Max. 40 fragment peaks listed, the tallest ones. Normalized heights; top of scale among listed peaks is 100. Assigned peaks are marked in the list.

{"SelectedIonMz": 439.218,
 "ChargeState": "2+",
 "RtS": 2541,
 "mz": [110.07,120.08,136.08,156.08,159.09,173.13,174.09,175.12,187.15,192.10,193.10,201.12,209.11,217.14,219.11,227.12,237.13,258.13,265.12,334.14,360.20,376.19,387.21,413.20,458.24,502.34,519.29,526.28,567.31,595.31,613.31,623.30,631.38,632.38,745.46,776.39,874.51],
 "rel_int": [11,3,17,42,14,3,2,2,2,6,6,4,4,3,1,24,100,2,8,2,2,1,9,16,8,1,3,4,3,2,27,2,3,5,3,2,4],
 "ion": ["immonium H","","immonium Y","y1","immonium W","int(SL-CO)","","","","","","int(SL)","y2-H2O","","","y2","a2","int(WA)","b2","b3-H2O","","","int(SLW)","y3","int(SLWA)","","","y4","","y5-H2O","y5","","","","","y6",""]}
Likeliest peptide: TYSLWAH
Posterior probability: 0.99
Calculated mass: 876.4130 Da | Matched intensity: 85% | Backbone bonds with an ion: 6 of 6 | Residues the ladder does not order: none

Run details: Sample from Homo sapiens. Fragmented by HCD.